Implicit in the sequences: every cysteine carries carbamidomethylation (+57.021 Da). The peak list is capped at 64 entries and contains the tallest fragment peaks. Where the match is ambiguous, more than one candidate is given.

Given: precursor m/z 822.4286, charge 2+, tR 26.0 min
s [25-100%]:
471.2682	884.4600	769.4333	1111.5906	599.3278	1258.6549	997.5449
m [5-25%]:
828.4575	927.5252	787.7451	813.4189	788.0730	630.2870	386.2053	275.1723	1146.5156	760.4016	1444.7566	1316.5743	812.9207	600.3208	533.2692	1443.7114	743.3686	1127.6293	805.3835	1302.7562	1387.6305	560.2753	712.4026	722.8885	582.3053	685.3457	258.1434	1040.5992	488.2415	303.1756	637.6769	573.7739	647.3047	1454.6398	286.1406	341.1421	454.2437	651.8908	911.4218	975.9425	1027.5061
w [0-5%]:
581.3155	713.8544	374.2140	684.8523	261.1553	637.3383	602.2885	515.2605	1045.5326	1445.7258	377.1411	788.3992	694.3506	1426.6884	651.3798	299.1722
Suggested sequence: no confident match
Measured neutral mass: 1642.843 Da

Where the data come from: Digestion: trypsin. The instrument in this experiment was Orbitrap Exploris 480; ions were fragmented by HCD.